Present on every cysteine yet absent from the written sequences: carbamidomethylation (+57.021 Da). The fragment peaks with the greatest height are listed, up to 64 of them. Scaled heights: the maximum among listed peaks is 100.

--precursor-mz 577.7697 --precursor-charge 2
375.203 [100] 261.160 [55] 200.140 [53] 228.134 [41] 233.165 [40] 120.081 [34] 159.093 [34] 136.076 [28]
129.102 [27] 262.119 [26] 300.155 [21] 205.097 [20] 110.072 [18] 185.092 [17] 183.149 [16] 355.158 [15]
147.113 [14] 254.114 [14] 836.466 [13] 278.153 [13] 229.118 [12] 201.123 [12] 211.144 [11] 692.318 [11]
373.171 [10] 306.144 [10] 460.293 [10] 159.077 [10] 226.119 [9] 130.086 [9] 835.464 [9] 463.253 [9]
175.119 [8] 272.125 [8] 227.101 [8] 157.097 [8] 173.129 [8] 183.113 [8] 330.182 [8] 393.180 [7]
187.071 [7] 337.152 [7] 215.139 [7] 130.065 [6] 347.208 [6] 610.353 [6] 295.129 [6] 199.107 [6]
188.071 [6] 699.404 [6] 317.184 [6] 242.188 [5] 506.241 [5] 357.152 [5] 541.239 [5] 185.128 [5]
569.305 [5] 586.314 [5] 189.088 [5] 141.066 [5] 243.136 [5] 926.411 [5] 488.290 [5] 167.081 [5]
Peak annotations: 175.119 is y1 +R; 506.241 is y4 +AEM; 692.318 is y5 +W; 926.411 is y7 +AY; 229.118 is b2 +LD; 300.155 is b3 +A; 201.123 is a2; 136.076 is imm Y; 159.093 is imm W
Interpretation: LDAYWAEMR
Confidence: favoured, 70%
Other candidates: none of these, outside chance, 30%
Observed mass: 1153.525 Da

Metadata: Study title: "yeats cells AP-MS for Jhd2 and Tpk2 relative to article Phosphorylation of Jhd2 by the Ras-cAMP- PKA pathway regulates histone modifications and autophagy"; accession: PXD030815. Organism: Saccharomyces cerevisiae. The study asks how glucose availability, via the Ras-cAMP-PKA pathway, regulates histone H3K4 trimethylation through phosphorylation of the demethylase Jhd2 by the PKA subunit Tpk2. Affinity purification-mass spectrometry of tagged Jhd2 and Tpk2 from yeast was used to find interacting proteins and to map Jhd2 phosphorylation sites (S321, S340). Recorded for this sample: material: affinity-purified protein complexes from cell lysate; medium: YPD rich medium; time: grown to OD600 1.0; extract: anti-FLAG or IgG bead affinity purification, on-bead trypsin digest. Cleavage enzyme: trypsin. Instrument: Q Exactive HF, HCD.